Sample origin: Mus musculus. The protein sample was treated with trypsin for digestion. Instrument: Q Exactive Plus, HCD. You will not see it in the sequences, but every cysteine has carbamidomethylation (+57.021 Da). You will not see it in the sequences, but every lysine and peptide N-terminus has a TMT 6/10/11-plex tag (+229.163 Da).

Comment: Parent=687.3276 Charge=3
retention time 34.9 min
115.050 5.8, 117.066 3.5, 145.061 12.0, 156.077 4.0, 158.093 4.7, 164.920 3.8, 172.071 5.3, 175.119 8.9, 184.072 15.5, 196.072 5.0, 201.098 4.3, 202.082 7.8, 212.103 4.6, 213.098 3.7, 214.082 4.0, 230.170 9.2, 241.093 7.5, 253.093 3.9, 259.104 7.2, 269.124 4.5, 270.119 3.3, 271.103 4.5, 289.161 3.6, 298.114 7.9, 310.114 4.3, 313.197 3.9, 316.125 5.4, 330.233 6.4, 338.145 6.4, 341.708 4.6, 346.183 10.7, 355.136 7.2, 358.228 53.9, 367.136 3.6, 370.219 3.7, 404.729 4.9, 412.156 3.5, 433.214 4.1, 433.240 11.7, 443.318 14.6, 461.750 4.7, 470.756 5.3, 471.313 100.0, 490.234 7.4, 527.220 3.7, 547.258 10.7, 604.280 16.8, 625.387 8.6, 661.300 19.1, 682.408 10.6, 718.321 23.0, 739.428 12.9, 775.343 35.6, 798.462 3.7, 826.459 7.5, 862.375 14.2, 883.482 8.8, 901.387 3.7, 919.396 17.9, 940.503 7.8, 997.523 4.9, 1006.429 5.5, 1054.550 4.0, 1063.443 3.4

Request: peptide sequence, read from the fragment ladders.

In neutral form, the 3+ precursor at m/z 687.3276 has a mass of 2058.961 Da.

y series, C-terminal residue first, counted from water plus a proton (19.018):
y1 175.119: +156.101 = R
y ion 289.161: +114.042 = perhaps N, or G + G
y ion 346.183: +57.022 = G
y ion 433.214: +87.031 = S
y ion 490.234: +57.020 = G
y ion 547.258: +57.024 = G
y ion 604.280: +57.022 = G
y ion 661.300: +57.020 = G
y ion 718.321: +57.021 = G
y ion 775.343: +57.022 = G
y ion 862.375: +87.032 = S
y ion 919.396: +57.021 = G
y ion 1006.429: +87.033 = S
y ion 1063.443: +57.014 = G
Remainder from the last y ion to MH+: 996.53 = an open gap

b ladder as read from the N-terminus, with a proton (1.007) as the base:
b1 358.228: +357.221 = Q with the terminal +229.16
b2 471.313: +113.085 = L/I
b4 625.387: +154.074 = a gap consistent with G + P
b5 682.408: +57.021 = G
b6 739.428: +57.020 = G
b7 826.459: +87.031 = S
b8 883.482: +57.023 = G
b9 940.503: +57.021 = G
b10 997.523: +57.020 = G
b11 1054.550: +57.027 = G

Together the steps give QL[154.074]GGSGGGGSGSGGGGGGSG[114.042]R, with each open stretch written as its mass. Leu and Ile weigh the same, so both are written L.

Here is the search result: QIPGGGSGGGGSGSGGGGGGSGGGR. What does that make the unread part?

PG weighs 154.074, for the gap of 154.074.
GG weighs 114.043, for the gap of 114.042.
Whole peptide: calculated 2058.963 Da, measured 2058.961.

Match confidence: 99%
Explained peaks:
175.119  y1
289.161  y3
346.183  y4
433.214  y5
490.234  y6
547.258  y7
604.280  y8
661.300  y9
718.321  y10
775.343  y11
862.375  y12
919.396  y13
1006.429  y14
1063.443  y15
358.228  b1
471.313  b2
625.387  b4
682.408  b5
739.428  b6
826.459  b7
883.482  b8
940.503  b9
997.523  b10
1054.550  b11
158.093  y1-NH3
901.387  y13-H2O
330.233  a1
443.318  a2
798.462  a7
115.050  internal-GG
117.066  internal-GS-CO
145.061  internal-GS
172.071  internal-GGG
184.072  internal-GGS-H2O
202.082  internal-GGS
212.103  internal-PGG
259.104  internal-GGGS
269.124  internal-PGGG
230.170  whole tag